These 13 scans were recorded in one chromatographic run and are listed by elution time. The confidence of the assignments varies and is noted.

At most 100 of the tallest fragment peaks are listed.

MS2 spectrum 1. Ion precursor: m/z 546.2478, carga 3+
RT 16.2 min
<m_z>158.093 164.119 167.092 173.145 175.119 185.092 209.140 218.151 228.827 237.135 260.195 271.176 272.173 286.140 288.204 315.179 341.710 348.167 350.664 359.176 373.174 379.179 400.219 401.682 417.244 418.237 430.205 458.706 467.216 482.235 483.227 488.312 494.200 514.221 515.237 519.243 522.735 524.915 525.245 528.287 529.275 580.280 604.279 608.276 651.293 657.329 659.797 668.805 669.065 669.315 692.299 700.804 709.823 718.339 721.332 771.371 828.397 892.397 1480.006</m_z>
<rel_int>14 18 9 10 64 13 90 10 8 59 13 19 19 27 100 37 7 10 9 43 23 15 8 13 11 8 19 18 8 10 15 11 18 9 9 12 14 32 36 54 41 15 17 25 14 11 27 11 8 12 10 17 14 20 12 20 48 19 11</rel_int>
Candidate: HVEGQGHGNQVN[Deamidated]GM[Oxidation]R (0.99)
Intensity explained: 54%; Residues whose order the peaks leave open: H1-V2, E3-G6, G13-M14
Annotation:
158.093  y(1)-17
175.119  y(1)
209.140  a(2)
237.135  b(2)
286.140  int(VEG)
315.179  y(3)-64
348.167  b(3)-18
373.174  b(7)(2+)
379.179  y(3)
401.682  b(8)(2+)
430.205  y(4)-64
458.706  b(9)(2+)
494.200  y(4)
514.221  b(10)-17(2+)
515.237  y(9)(2+)
522.735  b(10)(2+)
524.915  precursor-64(3+)
525.245  precursor-64(3+) iso1
529.275  y(5)-64
608.276  b(6)
657.329  y(6)-64
668.805  y(13)-64(2+)
700.804  y(13)(2+)
721.332  y(6)
828.397  y(8)-64
892.397  y(8)

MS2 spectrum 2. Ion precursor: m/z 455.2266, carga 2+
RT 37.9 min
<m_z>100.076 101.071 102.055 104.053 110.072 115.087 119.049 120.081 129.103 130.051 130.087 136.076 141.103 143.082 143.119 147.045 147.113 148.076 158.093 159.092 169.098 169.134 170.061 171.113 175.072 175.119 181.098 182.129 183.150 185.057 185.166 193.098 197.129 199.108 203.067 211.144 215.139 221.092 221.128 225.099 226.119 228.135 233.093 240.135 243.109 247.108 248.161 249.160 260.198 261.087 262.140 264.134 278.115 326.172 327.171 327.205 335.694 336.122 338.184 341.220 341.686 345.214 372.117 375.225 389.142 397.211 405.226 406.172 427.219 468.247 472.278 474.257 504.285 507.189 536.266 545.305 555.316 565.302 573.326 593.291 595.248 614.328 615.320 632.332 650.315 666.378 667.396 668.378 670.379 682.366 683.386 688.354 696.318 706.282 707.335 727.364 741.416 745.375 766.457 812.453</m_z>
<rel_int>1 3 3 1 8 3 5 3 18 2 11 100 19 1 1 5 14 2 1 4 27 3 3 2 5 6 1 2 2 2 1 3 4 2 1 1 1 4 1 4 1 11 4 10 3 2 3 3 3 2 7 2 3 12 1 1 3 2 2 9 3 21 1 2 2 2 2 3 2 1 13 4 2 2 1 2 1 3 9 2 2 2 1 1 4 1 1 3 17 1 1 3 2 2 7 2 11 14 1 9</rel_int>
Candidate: YGDTPLDK selected as M+1 (0.99)
Intensity explained: 41%; Residues whose order the peaks leave open: none
Annotation:
129.103  y(1)-18
130.087  y(1)-17
136.076  imm(Y)
147.113  y(1)
193.098  a(2)
221.092  b(2)
262.140  y(2)
326.172  int(PLD)
336.122  b(3)
375.225  y(3)
427.219  int(DTPL)
472.278  y(4)
555.316  y(5)-18
573.326  y(5)
688.354  y(6)
727.364  y(7)-18
745.375  y(7)

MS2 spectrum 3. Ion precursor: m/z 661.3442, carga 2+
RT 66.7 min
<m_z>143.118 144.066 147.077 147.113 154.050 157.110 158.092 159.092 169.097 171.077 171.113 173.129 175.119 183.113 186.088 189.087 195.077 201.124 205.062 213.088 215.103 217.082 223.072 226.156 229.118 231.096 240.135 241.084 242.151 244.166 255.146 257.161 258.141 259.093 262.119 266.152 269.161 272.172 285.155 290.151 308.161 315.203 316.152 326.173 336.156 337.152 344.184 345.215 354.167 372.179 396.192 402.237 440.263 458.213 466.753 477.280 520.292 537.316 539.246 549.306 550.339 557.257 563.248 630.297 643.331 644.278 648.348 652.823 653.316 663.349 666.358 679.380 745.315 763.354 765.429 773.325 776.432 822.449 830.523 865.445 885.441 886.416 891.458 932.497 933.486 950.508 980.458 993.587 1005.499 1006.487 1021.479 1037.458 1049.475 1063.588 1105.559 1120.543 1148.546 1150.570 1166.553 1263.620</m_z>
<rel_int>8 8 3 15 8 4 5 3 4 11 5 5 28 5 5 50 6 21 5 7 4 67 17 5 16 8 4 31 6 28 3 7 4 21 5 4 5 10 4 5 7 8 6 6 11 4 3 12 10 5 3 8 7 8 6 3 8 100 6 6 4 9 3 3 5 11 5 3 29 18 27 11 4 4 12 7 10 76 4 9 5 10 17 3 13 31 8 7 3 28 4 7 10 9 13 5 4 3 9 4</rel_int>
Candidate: [Acetyl]-ESLQGVEPPAPR (0.85)
Intensity explained: 42%; Residues whose order the peaks leave open: E1-S2, P9-A10
Annotation:
144.066  a(1)
157.110  y(1)-18
158.092  y(1)-17
175.119  y(1)
231.096  a(2)
241.084  b(2)-18
255.146  y(2)-17
259.093  b(2)
266.152  int(PPA)
272.172  y(2)
285.155  int(QGV)
308.161  int(VEP-18)
326.173  int(VEP)
344.184  a(3)
354.167  b(3)-18
372.179  b(3)
440.263  y(4)
466.753  y(9)-18(2+)
520.292  y(5)-17
537.316  y(5)
539.246  b(5)-18
557.257  b(5)
648.348  y(6)-18
652.823  precursor-17(2+)
666.358  y(6)
765.429  y(7)
822.449  y(8)
932.497  y(9)-18
933.486  y(9)-17
950.508  y(9)
1063.588  y(10)

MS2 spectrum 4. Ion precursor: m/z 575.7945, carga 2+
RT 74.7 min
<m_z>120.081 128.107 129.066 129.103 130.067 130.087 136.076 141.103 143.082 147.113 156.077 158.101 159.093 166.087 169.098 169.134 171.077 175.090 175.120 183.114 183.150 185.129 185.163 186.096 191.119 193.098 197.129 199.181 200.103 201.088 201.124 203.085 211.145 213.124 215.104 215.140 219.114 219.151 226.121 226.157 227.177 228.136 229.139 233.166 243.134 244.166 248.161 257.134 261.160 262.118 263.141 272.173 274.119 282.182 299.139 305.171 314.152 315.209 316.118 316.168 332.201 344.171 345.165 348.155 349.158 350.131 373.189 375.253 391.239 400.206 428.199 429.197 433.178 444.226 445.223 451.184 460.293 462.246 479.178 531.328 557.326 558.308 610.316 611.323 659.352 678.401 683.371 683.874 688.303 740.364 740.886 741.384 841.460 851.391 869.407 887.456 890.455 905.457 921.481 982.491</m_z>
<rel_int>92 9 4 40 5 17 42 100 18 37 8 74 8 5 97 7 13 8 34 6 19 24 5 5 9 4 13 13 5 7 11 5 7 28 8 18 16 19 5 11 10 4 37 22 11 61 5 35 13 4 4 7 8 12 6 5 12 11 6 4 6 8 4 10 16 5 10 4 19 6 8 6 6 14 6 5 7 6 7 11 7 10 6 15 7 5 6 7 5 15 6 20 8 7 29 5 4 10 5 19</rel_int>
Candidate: [Delta:H(2)C(2)]-AAIEEGYFPK (0.85)
Intensity explained: 42%; Residues whose order the peaks leave open: A1-A2, G6-Y7
Annotation:
120.081  imm(F)
129.103  y(1)-18
130.087  y(1)-17
136.076  imm(Y)
141.103  a(2)
147.113  y(1)
169.098  b(2)
226.157  y(2)-18
244.166  y(2)
282.182  b(3)
391.239  y(3)
429.197  int(IEEG)
479.178  int(EEGY)
611.323  y(5)
740.364  y(6)
851.391  y(7)-18
869.407  y(7)
982.491  y(8)

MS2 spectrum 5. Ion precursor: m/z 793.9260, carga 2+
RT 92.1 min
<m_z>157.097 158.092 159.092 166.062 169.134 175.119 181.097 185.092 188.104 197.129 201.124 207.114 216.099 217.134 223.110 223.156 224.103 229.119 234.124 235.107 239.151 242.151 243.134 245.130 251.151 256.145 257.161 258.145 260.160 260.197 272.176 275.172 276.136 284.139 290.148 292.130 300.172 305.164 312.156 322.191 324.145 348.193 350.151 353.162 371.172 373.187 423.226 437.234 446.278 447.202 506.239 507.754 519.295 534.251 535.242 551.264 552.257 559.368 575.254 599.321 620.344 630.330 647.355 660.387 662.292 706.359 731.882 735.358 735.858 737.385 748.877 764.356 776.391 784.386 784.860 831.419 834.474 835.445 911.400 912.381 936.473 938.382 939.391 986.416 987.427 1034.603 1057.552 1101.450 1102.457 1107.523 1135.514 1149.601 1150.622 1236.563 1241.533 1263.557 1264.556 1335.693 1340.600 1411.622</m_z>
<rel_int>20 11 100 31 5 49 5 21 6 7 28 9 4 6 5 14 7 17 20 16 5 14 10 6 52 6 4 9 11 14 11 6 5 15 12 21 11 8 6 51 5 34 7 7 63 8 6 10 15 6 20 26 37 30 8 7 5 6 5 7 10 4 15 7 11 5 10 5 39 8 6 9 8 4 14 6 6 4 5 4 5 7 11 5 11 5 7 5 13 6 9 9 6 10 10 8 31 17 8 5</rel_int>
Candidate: IHWDTVTLTPFQK selected as M+1 (0.99)
Intensity explained: 23%; Residues whose order the peaks leave open: I1-H2, T5-V6, T7-L8, P10-F11, Q12-K13
Annotation:
159.092  imm(W)
223.156  a(2)
251.151  b(2)
257.161  y(2)-18
258.145  y(2)-17
275.172  y(2)
373.187  int(PFQ)
437.234  b(3)
519.295  y(4)
534.251  b(4)-18
552.257  b(4)
620.344  y(5)
834.474  y(7)
1034.603  y(9)
1335.693  y(11)

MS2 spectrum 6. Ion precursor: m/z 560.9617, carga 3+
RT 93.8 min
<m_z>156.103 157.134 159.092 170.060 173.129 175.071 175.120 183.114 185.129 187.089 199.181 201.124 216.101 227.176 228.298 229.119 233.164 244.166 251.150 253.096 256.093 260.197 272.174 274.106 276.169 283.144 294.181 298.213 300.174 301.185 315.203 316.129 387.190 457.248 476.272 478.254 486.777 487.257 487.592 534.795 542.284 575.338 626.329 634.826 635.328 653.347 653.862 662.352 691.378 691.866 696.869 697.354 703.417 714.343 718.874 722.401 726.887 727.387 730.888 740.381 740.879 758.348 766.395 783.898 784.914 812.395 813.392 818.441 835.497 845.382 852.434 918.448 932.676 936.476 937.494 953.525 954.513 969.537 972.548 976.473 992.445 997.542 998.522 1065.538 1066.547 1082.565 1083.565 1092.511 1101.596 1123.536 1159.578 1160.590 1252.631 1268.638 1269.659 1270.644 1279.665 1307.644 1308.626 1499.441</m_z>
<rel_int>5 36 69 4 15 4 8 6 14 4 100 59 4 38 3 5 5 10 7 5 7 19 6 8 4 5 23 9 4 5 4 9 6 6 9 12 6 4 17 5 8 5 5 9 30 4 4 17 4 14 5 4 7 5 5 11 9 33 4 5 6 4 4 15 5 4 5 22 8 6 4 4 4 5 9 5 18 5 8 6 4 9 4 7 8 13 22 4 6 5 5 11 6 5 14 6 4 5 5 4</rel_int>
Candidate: ISSSGFEHIFVSELK selected as M+1 (0.99)
Intensity explained: 21%; Residues whose order the peaks leave open: G5-F6, S12-E13, L14-K15
Annotation:
173.129  a(2)
183.114  b(2)-18
201.124  b(2)
260.197  y(2)
476.272  y(4)
486.777  y(8)(2+)
575.338  y(5)
653.347  y(11)(2+)
696.869  y(12)(2+)
722.401  y(6)
740.381  y(13)(2+)
740.879  y(13)(2+) iso1
783.898  y(14)(2+)
835.497  y(7)
845.382  b(8)
972.548  y(8)
1083.565  y(9)-18
1101.596  y(9)

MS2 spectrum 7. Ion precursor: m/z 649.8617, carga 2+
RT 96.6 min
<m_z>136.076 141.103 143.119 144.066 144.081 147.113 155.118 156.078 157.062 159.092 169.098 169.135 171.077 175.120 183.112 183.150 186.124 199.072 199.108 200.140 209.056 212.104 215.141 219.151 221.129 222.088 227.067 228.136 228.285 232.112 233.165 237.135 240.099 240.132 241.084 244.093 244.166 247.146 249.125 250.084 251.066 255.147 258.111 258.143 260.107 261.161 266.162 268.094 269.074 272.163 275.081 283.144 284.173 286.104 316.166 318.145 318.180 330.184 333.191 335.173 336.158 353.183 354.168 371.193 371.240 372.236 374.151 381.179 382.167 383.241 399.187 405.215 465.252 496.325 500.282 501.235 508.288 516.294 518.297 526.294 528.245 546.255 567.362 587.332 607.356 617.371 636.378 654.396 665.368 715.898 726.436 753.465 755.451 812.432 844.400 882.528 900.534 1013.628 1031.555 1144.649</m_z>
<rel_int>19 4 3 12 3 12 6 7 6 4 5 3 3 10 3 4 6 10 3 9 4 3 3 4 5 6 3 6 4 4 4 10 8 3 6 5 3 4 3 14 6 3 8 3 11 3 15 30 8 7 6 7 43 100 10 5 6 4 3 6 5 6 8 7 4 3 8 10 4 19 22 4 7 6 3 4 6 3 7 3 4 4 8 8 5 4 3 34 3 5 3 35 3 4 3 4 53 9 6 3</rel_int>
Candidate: [Acetyl]-ENIFVSAIVHK (0.80)
Annotation:
144.066  a(1)
147.113  y(1)
200.140  int(NI-28)
219.151  int(FV-28)
228.136  int(NI)
233.165  int(IF-28)
237.135  int(VH)
247.146  int(FV)
258.111  a(2)
261.161  int(IF)
266.162  y(2)-18
268.094  b(2)-18
272.163  int(SAI)
284.173  y(2)
286.104  b(2)
371.193  a(3)
381.179  b(3)-18
383.241  y(3)
399.187  b(3)
405.215  int(FVSA)
496.325  y(4)
528.245  b(4)-18
546.255  b(4)
567.362  y(5)
636.378  y(6)-18
654.396  y(6)
753.465  y(7)
882.528  y(8)-18
900.534  y(8)

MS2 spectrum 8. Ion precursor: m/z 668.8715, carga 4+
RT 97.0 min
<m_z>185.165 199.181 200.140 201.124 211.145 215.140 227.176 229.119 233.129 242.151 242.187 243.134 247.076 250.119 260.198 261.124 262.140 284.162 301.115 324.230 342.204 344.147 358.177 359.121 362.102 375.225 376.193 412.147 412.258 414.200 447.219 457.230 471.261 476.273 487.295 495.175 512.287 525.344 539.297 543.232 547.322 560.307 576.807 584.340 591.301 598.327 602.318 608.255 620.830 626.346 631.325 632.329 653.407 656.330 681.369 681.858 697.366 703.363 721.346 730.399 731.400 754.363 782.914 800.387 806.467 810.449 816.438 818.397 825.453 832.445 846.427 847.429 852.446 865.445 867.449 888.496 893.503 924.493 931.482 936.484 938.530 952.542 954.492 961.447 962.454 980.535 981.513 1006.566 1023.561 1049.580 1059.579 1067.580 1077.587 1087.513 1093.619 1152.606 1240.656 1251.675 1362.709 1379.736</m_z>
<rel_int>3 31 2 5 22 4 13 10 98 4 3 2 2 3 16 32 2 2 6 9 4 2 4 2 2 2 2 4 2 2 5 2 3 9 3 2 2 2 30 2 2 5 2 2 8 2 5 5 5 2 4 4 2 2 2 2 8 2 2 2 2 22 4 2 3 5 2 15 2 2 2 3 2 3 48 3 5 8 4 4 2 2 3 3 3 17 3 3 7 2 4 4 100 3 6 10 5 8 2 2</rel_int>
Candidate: ILEN[Deamidated]GQIKPSVLQVEVNLHLGQDK (0.95)
Intensity explained: 31%; Residues whose order the peaks leave open: E3-Q6, P9-L12, G21-Q22, D23-K24
Annotation:
199.181  a(2)
227.176  b(2)
233.129  y(6)(3+)
262.140  y(2)
284.162  int(PSV)
301.115  int(N[Deamidated]GQ)
412.258  int(KPSV)
414.200  int(N[Deamidated]GQI)
447.219  y(4)
512.287  y(9)(2+)
560.307  y(5)
576.807  y(10)(2+)
626.346  y(11)(2+)
656.330  b(6)
681.369  y(12)-18(2+)
681.858  y(12)-17(2+)
697.366  y(6)
810.449  y(7)
825.453  b(15)(2+)
888.496  y(16)(2+)
924.493  y(8)
952.542  y(17)(2+)
1023.561  y(9)
1152.606  y(10)
1251.675  y(11)
1362.709  y(12)-17
1379.736  y(12)

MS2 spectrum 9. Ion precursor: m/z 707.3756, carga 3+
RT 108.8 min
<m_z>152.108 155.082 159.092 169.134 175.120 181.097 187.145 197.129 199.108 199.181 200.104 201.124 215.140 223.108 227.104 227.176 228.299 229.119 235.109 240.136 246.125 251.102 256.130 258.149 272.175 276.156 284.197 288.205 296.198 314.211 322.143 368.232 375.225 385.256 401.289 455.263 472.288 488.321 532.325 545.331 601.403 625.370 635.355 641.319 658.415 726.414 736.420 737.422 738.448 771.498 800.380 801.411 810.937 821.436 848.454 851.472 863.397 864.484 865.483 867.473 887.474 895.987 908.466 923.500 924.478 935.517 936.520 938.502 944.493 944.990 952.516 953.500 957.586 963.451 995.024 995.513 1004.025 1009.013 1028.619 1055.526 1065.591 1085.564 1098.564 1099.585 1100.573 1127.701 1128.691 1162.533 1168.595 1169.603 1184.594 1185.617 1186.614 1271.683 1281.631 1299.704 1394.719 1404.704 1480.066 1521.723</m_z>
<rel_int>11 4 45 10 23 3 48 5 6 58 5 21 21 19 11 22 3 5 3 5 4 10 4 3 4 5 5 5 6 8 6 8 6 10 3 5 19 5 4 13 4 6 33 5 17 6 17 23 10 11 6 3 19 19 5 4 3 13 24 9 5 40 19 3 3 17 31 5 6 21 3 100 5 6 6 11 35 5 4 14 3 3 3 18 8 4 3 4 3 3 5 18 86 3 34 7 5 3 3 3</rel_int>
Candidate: LTNGLGK[Acetyl]IPEFSWYSPLR (0.40)
Annotation:
159.092  imm(W)
175.120  y(1)
187.145  a(2)
197.129  b(2)-18
199.108  int(PE-28)
215.140  b(2)
223.108  int(YS-28)
227.104  int(PE)
235.109  int(FS)
251.102  int(YS)
284.197  int(K[Acetyl]I)
288.205  y(2)
368.232  y(3)-17
385.256  y(3)
455.263  y(4)-17
472.288  y(4)
635.355  y(5)
641.319  y(10)(2+)
726.414  b(7)
821.436  y(6)
887.474  y(15)-18(2+)
908.466  y(7)
944.493  y(16)-18(2+)
944.990  y(16)-17(2+)
953.500  y(16)(2+)
995.024  y(17)-18(2+)
995.513  y(17)-17(2+)
1004.025  y(17)(2+)
1055.526  y(8)
1065.591  b(10)
1184.594  y(9)
1281.631  y(10)
1299.704  b(12)
1394.719  y(11)

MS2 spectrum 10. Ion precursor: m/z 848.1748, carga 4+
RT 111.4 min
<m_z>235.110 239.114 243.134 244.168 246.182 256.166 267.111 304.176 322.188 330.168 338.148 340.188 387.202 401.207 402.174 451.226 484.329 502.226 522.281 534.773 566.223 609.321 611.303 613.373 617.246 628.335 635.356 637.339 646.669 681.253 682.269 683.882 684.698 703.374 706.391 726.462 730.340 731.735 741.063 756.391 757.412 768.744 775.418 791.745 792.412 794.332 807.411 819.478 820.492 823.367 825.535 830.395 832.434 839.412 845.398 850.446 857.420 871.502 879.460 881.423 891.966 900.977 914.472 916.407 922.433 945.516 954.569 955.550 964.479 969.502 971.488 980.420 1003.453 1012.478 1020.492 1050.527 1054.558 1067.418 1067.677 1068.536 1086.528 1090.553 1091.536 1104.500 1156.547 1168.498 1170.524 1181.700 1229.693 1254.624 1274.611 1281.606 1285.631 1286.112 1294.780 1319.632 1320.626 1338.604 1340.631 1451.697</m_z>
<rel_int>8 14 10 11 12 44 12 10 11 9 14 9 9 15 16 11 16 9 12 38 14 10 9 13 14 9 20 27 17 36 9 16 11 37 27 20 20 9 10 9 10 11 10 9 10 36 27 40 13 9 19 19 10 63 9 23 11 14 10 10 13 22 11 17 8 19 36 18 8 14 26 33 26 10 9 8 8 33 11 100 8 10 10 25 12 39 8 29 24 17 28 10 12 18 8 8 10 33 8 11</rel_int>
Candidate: LAALEHALPLAEHFADTHLGLTSWLDDM[Oxidation]ER selected as M+1 (0.99)
Intensity explained: 40%; Residues whose order the peaks leave open: L1-A3, L4-E5, P9-E12, A15-D16, T22-S23, D27-R30
Annotation:
256.166  b(3)
322.188  int(HAL)
338.148  int(EHA)
387.202  y(3)-64
502.226  y(4)-64
566.223  y(4)
635.356  b(6)
646.669  b(18)(3+)
681.253  y(5)
683.882  b(13)(2+)
703.374  b(20)(3+)
706.391  b(7)
730.340  y(6)-64
741.063  b(21)(3+)
757.412  b(14)(2+)
794.332  y(6)
819.478  b(8)
845.398  y(14)(2+)
850.446  b(16)(2+)
857.420  y(22)(3+)
891.966  b(17)-18(2+)
900.977  b(17)(2+)
964.479  y(25)(3+)
969.502  b(18)(2+)
980.420  y(7)
1003.453  y(17)-17(2+)
1054.558  b(20)(2+)
1104.500  y(9)-64
1168.498  y(9)
1229.693  b(12)
1274.611  y(11)-64
1338.604  y(11)
1451.697  y(12)

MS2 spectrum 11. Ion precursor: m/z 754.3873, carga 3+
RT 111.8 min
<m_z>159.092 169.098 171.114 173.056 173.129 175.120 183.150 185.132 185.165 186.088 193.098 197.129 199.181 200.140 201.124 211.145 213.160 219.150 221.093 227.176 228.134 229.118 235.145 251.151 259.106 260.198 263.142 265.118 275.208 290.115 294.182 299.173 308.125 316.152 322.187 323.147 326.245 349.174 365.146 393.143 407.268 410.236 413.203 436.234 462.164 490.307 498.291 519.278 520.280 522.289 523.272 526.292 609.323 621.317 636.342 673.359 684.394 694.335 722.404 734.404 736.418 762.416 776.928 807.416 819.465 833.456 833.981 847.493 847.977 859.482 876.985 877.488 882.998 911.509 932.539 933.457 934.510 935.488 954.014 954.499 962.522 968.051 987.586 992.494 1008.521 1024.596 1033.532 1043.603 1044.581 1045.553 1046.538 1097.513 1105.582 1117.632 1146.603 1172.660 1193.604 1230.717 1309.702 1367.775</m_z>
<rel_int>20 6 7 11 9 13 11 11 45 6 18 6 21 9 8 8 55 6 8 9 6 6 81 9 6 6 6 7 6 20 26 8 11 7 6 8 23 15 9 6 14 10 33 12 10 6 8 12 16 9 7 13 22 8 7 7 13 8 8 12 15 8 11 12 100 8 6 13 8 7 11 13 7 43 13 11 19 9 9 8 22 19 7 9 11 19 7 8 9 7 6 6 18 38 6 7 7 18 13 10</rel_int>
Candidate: N[Deamidated]GYGNSINAHLGQIPLSDLFK selected as M+2 (0.90)
Intensity explained: 35%; Residues whose order the peaks leave open: N1-G2, S6-I7, N8-A9, G12-Q13, F20-K21
Annotation:
173.056  b(2)
259.106  int(GNS)
294.182  y(2)
299.173  int(INA)
308.125  a(3)
316.152  int(LSD)
322.187  int(AHL)
323.147  int(NAH)
365.146  a(4)
393.143  b(4)
407.268  y(3)
410.236  y(7)(2+)
413.203  int(PLSD)
436.234  int(INAH)
522.289  y(4)
526.292  int(PLSDL)
609.323  y(5)
673.359  int(PLSDLF)
684.394  y(12)(2+)
722.404  y(6)
776.928  y(14)(2+)
819.465  y(7)
876.985  y(16)(2+)
877.488  y(16)(2+) iso1
932.539  y(8)
954.014  y(18)-17(2+)
962.522  y(18)(2+)
1117.632  y(10)
1230.717  y(11)
1367.775  y(12)

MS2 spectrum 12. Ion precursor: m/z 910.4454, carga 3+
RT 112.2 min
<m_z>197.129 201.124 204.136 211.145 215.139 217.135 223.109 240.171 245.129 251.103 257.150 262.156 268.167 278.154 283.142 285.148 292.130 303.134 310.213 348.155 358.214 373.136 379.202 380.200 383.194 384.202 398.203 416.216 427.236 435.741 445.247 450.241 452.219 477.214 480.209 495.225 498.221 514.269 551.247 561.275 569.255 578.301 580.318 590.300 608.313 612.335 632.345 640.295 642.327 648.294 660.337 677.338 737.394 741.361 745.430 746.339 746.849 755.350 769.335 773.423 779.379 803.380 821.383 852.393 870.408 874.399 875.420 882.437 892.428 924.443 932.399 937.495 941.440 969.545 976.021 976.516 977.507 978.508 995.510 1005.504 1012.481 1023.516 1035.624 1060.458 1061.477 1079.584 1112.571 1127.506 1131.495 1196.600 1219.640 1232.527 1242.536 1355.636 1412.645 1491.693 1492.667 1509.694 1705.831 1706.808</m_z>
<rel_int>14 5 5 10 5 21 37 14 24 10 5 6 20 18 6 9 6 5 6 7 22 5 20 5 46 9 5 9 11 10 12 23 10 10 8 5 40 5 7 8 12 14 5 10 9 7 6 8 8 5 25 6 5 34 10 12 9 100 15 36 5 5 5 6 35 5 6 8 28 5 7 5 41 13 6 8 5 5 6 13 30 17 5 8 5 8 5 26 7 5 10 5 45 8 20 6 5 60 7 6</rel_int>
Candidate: SYPFLSSGALPVPGIDDAAEYQATMK selected as M+1 (0.99)
Intensity explained: 70%; Residues whose order the peaks leave open: S1-Y2, S6-L10, P11-V12, M25-K26
Annotation:
197.129  int(PV)
201.124  int(LS)
211.145  int(LP)
217.135  int(PF-28)
223.109  a(2)
245.129  int(PF)
251.103  b(2)
268.167  int(PGI)
278.154  y(2)
292.130  int(YQ)
310.213  int(LPV)
348.155  b(3)
358.214  int(PFL)
373.136  int(DDAA)
379.202  y(3)
383.194  int(PGID)
445.247  int(PFLS)
450.241  y(4)
477.214  b(4)-18
495.225  b(4)
498.221  int(PGIDD)
561.275  y(5)-17
569.255  int(PGIDDA)
578.301  y(5)
580.318  a(5)
590.300  b(5)-18
608.313  b(5)
677.338  b(6)-18
741.361  y(6)
746.339  y(14)-18(2+)
746.849  y(14)-17(2+)
755.350  y(14)(2+)
821.383  b(8)-18
852.393  y(7)-18
870.408  y(7)
892.428  b(9)-18
941.440  y(8)
1005.504  b(10)-18
1012.481  y(9)
1023.516  b(10)
1127.506  y(10)
1219.640  b(12)
1242.536  y(11)
1355.636  y(12)
1412.645  y(13)
1491.693  y(14)-18
1492.667  y(14)-17
1509.694  y(14)
1705.831  y(16)

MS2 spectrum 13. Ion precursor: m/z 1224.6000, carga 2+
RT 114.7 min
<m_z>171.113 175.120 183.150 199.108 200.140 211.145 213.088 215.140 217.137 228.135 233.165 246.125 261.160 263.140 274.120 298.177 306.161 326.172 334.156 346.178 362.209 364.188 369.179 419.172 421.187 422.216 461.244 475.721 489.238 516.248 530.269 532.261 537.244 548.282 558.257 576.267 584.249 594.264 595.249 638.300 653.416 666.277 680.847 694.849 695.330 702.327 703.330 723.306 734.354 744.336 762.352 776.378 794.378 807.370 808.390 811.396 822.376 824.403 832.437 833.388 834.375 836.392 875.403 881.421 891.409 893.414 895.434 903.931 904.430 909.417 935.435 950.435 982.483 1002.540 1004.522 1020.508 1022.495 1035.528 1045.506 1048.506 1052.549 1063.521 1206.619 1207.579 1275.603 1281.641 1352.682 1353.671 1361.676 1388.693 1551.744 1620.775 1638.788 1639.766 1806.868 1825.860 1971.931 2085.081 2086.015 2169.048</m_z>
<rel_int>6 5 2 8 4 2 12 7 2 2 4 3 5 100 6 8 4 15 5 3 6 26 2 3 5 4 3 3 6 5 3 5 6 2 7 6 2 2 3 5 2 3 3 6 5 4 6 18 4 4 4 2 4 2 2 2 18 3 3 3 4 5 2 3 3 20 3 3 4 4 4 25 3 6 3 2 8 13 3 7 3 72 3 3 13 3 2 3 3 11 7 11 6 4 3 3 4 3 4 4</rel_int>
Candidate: AVGH[Carbamidomethyl]DGEVAGLPDIYSWFITPF (0.80) or [Carbamidomethyl]-AVGHDGEVAGLPDIYSWFITPF (0.05)
These differ only in where the modification sits.
Annotation (top candidate):
171.113  b(2)
183.150  int(LP-28)
199.108  int(TP)
200.140  a(3)
211.145  int(LP)
213.088  int(PD)
215.140  int(IT)
228.135  b(3)
233.165  int(FI-28)
246.125  int(SW-28)
261.160  int(FI)
263.140  y(2)
274.120  int(SW)
306.161  int(WF-28)
326.172  int(LPD)
334.156  int(WF)
346.178  y(3)-18
362.209  int(FIT)
364.188  y(3)
421.187  int(SWF)
422.216  b(4)
489.238  int(PDIY)
532.261  b(11)(2+)
537.244  b(5)
576.267  int(PDIYS)
584.249  int(YSWF)
594.264  b(6)
638.300  b(13)(2+)
694.849  b(14)(2+)
723.306  b(7)
762.352  int(PDIYSW)
776.378  b(15)(2+)
794.378  a(8)
822.376  b(8)
875.403  b(9)-18
893.414  b(9)
903.931  b(17)-18(2+)
904.430  b(17)-18(2+) iso1
950.435  b(10)
1035.528  a(11)
1045.506  b(11)-18
1063.521  b(11)
1275.603  b(13)
1388.693  b(14)
1551.744  b(15)
1620.775  b(16)-18
1638.788  b(16)
1971.931  b(18)

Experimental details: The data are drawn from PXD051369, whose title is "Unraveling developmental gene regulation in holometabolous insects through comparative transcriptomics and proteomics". The biological source of the sample is Bombyx mori. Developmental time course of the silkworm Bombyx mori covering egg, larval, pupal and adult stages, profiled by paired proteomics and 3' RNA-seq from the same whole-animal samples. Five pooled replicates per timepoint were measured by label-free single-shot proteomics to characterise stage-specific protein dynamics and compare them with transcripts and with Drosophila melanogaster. The sample: material: whole animal; time: pupa, day 3 post-pupation; stage: pupa. For digestion, trypsin was used. The mass spectrometer used was Orbitrap Exploris 480, with HCD as the fragmentation method.